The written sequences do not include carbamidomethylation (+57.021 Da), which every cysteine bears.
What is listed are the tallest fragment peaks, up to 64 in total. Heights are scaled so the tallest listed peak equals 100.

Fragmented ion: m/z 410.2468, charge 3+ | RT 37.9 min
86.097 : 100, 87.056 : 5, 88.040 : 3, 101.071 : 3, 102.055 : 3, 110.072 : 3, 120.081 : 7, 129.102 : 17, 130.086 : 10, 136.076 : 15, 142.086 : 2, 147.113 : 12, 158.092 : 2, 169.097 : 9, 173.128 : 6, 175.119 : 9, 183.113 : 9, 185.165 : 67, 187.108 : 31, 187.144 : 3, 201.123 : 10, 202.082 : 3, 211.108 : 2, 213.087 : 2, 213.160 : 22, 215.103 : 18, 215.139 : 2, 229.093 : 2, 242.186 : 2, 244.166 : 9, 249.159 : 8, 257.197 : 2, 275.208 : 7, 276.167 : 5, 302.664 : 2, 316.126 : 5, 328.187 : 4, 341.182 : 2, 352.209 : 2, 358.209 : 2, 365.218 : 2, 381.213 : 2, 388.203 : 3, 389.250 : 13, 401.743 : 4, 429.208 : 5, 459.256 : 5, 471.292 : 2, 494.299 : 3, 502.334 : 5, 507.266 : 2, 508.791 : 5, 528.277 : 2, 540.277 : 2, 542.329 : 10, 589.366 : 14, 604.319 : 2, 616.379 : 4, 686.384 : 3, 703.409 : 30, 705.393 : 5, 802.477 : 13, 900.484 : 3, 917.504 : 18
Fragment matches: 147.113 = y1; 275.208 = y2; 502.334 = y4; 616.379 = y5; 703.409 = y6; 352.209 = y6 2+; 802.477 = y7; 401.743 = y7 2+; 917.504 = y8; 459.256 = y8 2+; 508.791 = y9 2+; 213.160 = b2; 129.102 = y1-H2O; 130.086 = y1-NH3; 257.197 = y2-H2O; 686.384 = y6-NH3; 900.484 = y8-NH3; 185.165 = a2; 169.097 = internal VS-H2O; 187.108 = internal VS; 202.082 = internal SN; 215.103 = internal VD; 229.093 = internal NN; 242.186 = internal LK; 316.126 = internal SNN; 328.187 = internal LVD; 429.208 = internal SNNL; 86.097 = Imm-L/I; 87.056 = Imm-N; 88.040 = Imm-D
Peptide matches: {"VLVDVSNNLKK": "99%"}
PTMs: none
Calculated monoisotopic mass: 1227.7187 Da
Intensity explained: 71%
Protein: STEAP family member 4 (LOC127366687, A0A8C4EMN5)
Location: 104-114
Observed mass: 1227.719 Da

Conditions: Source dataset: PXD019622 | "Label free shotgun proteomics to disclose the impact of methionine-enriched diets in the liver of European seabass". The sample was taken from Dicentrarchus labrax. Experimental condition: material: liver; time: 85 days of feeding. The peptides result from digestion with trypsin. Instrument of acquisition: Q Exactive.